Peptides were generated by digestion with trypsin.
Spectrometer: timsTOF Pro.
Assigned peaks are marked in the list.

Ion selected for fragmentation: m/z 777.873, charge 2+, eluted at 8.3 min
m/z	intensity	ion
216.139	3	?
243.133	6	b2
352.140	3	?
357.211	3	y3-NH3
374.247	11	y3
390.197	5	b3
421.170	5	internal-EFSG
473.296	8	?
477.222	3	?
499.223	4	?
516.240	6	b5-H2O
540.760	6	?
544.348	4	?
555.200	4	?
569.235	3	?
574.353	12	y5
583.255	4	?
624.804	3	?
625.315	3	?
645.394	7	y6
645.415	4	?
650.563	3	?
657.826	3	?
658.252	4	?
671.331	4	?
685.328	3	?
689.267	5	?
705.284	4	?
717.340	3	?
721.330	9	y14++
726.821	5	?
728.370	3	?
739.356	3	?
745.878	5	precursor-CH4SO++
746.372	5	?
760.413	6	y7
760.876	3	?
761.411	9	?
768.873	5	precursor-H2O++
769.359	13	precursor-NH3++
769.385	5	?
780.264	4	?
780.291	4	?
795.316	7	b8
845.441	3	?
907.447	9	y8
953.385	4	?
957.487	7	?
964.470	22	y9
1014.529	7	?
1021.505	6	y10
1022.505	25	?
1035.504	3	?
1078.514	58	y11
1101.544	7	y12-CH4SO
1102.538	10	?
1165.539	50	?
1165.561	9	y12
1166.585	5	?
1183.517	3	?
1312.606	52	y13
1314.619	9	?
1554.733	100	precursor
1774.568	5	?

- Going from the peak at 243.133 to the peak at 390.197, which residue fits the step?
  The spacing comes out at 147.064. That corresponds to phenylalanine (F), residue mass 147.068.

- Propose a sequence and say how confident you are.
  1. LEFSGGGM[+15.9949]DATVQVK: 0.99

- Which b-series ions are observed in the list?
  b2, b3 and b8.